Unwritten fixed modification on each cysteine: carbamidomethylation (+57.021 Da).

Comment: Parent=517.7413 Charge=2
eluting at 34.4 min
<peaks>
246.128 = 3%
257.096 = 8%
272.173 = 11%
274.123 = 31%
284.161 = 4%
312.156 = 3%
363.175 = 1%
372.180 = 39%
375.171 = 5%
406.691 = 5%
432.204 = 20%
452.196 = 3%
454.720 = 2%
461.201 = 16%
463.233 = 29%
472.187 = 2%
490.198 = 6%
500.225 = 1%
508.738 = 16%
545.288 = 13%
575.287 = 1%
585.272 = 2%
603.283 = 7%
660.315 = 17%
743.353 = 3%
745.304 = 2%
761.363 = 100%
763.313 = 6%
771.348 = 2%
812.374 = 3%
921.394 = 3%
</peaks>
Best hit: LCTDLCPR
Est. probability: 0.99
Mods: only the fixed ones
Elemental formula: C41H71N13O14S2
Monoisotopic mass: 1033.4685 Da
Intensity explained: 84%
Observed mass: 1033.468 Da
Order taken from the database: P7-R8
Matched peaks: 272.173: y2, 432.204: y3, 545.288: y4, 660.315: y5, 761.363: y6, 921.394: y7, 461.201: y7++, 274.123: b2, 375.171: b3, 490.198: b4, 603.283: b5, 763.313: b6, 743.353: y6-H2O, 372.180: y6-H2O++, 452.196: y7-H2O++, 472.187: b4-H2O, 585.272: b5-H2O, 745.304: b6-H2O, 246.128: a2, 575.287: a5, 508.738: precursor-H2O++

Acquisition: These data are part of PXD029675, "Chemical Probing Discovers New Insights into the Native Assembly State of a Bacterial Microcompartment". Origin (species): Salmonella enterica subsp. enterica serovar Typhimurium str. LT2. The sample: strain: LT2; treatment: DSSO cross-linker. The peptides come from proteins digested with trypsin. Data were collected with CID fragmentation on Orbitrap Fusion Lumos.